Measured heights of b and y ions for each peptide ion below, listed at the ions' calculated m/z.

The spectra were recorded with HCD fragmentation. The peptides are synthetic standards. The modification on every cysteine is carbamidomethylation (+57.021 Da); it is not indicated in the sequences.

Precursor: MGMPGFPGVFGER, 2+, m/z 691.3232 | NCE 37
mz:761.394 int:1.00 <y7>
mz:1062.537 int:0.45 <y10>
mz:965.484 int:0.22 <y9>
mz:189.069 int:0.17 <b2>
mz:664.341 int:0.12 <y6>
mz:381.201 int:0.11 <y7++>
mz:908.462 int:0.09 <y8>
mz:175.119 int:0.08 <y1>
mz:508.251 int:0.08 <y4>
mz:531.772 int:0.04 <y10++>
mz:320.110 int:0.03 <b3>
mz:361.183 int:0.03 <y3>
mz:607.320 int:0.03 <y5>
mz:454.735 int:0.02 <y8++>
mz:1250.599 int:0.02 <y12>

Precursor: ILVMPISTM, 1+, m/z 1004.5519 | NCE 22
mz:548.275 int:1.00 <y5>
mz:679.315 int:0.26 <y6>
mz:667.421 int:0.14 <b6>
mz:754.453 int:0.11 <b7>
mz:855.501 int:0.11 <b8>
mz:326.244 int:0.10 <b3>
mz:457.284 int:0.08 <b4>
mz:554.337 int:0.06 <b5>
mz:778.384 int:0.05 <y7>
mz:338.138 int:0.02 <y3>
mz:227.175 int:0.01 <b2>

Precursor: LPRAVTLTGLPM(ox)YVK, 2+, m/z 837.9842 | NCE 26
mz:1022.636 int:1.00 <b10>
mz:653.333 int:0.43 <y5>
mz:147.113 int:0.22 <y1>
mz:246.181 int:0.20 <y2>
mz:715.397 int:0.20 <b13++>
mz:764.931 int:0.20 <b14++>
mz:909.552 int:0.19 <b9>
mz:633.866 int:0.13 <b12++>
mz:732.916 int:0.10 <y13++>
mz:409.245 int:0.09 <y3>
mz:852.530 int:0.05 <b8>
mz:1266.724 int:0.05 <b12>
mz:924.486 int:0.04 <y8>
mz:1138.618 int:0.04 <y10>
mz:1528.856 int:0.04 <b14>
mz:455.279 int:0.03 <b9++>
mz:537.351 int:0.03 <b5>
mz:560.348 int:0.03 <b11++>
mz:823.438 int:0.03 <y7>

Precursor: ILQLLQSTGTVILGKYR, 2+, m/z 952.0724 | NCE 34
mz:355.234 int:1.00 <b3>
mz:1322.743 int:0.78 <y12>
mz:1194.684 int:0.73 <y11>
mz:1435.827 int:0.48 <y13>
mz:1006.604 int:0.33 <y9>
mz:1107.652 int:0.33 <y10>
mz:468.318 int:0.32 <b4>
mz:227.175 int:0.24 <b2>
mz:175.119 int:0.22 <y1>
mz:1548.911 int:0.21 <y14>
mz:523.299 int:0.17 <y4>
mz:749.467 int:0.15 <y6>
mz:636.383 int:0.13 <y5>
mz:949.583 int:0.09 <y8>
mz:338.182 int:0.08 <y2>
mz:581.402 int:0.07 <b5>
mz:848.535 int:0.07 <y7>
mz:1676.969 int:0.05 <y15>
mz:466.277 int:0.04 <y3>
mz:718.417 int:0.03 <y13++>
mz:774.959 int:0.03 <y14++>
mz:838.988 int:0.03 <y15++>

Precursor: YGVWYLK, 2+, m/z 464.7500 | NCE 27
mz:765.429 int:1.00 <y6>
mz:609.340 int:0.51 <y4>
mz:221.092 int:0.35 <b2>
mz:708.408 int:0.35 <y5>
mz:423.260 int:0.18 <y3>
mz:260.197 int:0.15 <y2>
mz:147.113 int:0.14 <y1>
mz:506.240 int:0.08 <b4>
mz:320.160 int:0.07 <b3>
mz:354.708 int:0.05 <y5++>
mz:669.303 int:0.02 <b5>
mz:782.387 int:0.01 <b6>

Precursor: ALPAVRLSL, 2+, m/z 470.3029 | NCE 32
mz:378.242 int:1.00 <y7++>
mz:755.477 int:0.52 <y7>
mz:658.425 int:0.46 <y6>
mz:587.388 int:0.27 <y5>
mz:185.128 int:0.06 <b2>
mz:488.319 int:0.05 <y4>
mz:132.102 int:0.03 <y1>
mz:219.134 int:0.02 <y2>

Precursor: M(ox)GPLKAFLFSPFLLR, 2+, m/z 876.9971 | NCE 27
mz:1210.698 int:1.00 <y10>
mz:1139.661 int:0.46 <y9>
mz:879.509 int:0.29 <y7>
mz:992.593 int:0.20 <y8>
mz:774.969 int:0.19 <y13++>
mz:645.408 int:0.18 <y5>
mz:415.201 int:0.16 <b4>
mz:175.119 int:0.15 <y1>
mz:302.117 int:0.13 <b3>
mz:732.440 int:0.13 <y6>
mz:1338.793 int:0.13 <y11>
mz:614.333 int:0.11 <b6>
mz:761.401 int:0.10 <b7>
mz:543.296 int:0.09 <b5>
mz:1108.586 int:0.09 <b10>
mz:874.486 int:0.08 <b8>

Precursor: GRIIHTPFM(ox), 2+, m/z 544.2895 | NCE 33
mz:410.174 int:1.00 <y3>
mz:678.405 int:0.75 <b6>
mz:577.357 int:0.65 <b5>
mz:313.122 int:0.49 <y2>
mz:166.053 int:0.42 <y1>
mz:440.298 int:0.31 <b4>
mz:339.706 int:0.29 <b6++>
mz:511.222 int:0.20 <y4>
mz:289.182 int:0.18 <b5++>
mz:388.232 int:0.16 <b7++>
mz:327.214 int:0.10 <b3>
mz:461.767 int:0.10 <b8++>
mz:922.526 int:0.09 <b8>
mz:214.130 int:0.08 <b2>

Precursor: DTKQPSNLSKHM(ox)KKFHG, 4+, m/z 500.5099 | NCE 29
mz:596.314 int:1.00 <b15+++>
mz:558.293 int:0.61 <y9++>
mz:671.856 int:0.50 <y11++>
mz:594.986 int:0.39 <y15+++>
mz:473.235 int:0.37 <b4>
mz:509.601 int:0.37 <y13+++>
mz:552.288 int:0.35 <y14+++>
mz:614.835 int:0.29 <y10++>
mz:217.082 int:0.26 <b2>
mz:450.729 int:0.15 <y7++>
mz:488.262 int:0.15 <y4>
mz:628.668 int:0.15 <y16+++>
mz:763.898 int:0.15 <y13++>
mz:329.164 int:0.11 <b6++>
mz:514.777 int:0.08 <y8++>
mz:570.288 int:0.08 <b5>
mz:657.320 int:0.08 <b6>
mz:771.363 int:0.08 <b7>
mz:173.092 int:0.06 <b3++>
mz:213.098 int:0.06 <y2>
mz:345.177 int:0.06 <b3>
mz:382.200 int:0.06 <y6++>
mz:410.225 int:0.06 <y10+++>
mz:448.240 int:0.06 <y11+++>
mz:461.894 int:0.06 <b12+++>
mz:442.727 int:0.05 <b8++>
mz:308.682 int:0.03 <y5++>
mz:360.167 int:0.03 <y3>
mz:372.531 int:0.03 <y9+++>
mz:486.243 int:0.03 <b9++>
mz:477.250 int:0.02 <y12+++>

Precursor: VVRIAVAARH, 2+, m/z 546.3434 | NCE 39
mz:156.077 int:1.00 <y1>
mz:468.809 int:0.53 <b9++>
mz:355.245 int:0.42 <b3>
mz:624.358 int:0.39 <y6>
mz:709.472 int:0.39 <b7>
mz:737.442 int:0.39 <y7>
mz:780.509 int:0.36 <b8>
mz:638.435 int:0.30 <b6>
mz:199.144 int:0.29 <b2>
mz:539.366 int:0.16 <b5>
mz:553.320 int:0.14 <y5>
mz:454.252 int:0.13 <y4>
mz:447.275 int:0.06 <y8++>
mz:468.329 int:0.05 <b4>
mz:312.178 int:0.04 <y2>
mz:383.215 int:0.04 <y3>
mz:496.809 int:0.03 <y9++>
mz:270.187 int:0.02 <b5++>
mz:319.721 int:0.02 <b6++>
mz:936.610 int:0.02 <b9>

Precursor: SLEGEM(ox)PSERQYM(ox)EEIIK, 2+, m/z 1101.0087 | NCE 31
mz:1069.523 int:1.00 <y8>
mz:260.197 int:0.12 <y2>
mz:147.113 int:0.08 <y1>
mz:201.123 int:0.05 <b2>
mz:373.281 int:0.05 <y3>
mz:502.324 int:0.03 <y4>
mz:516.230 int:0.03 <b5>
mz:663.265 int:0.03 <b6>
mz:330.166 int:0.02 <b3>
mz:907.919 int:0.02 <y14++>
mz:914.872 int:0.02 <b15++>
mz:1814.830 int:0.02 <y14>
mz:769.880 int:0.01 <y12++>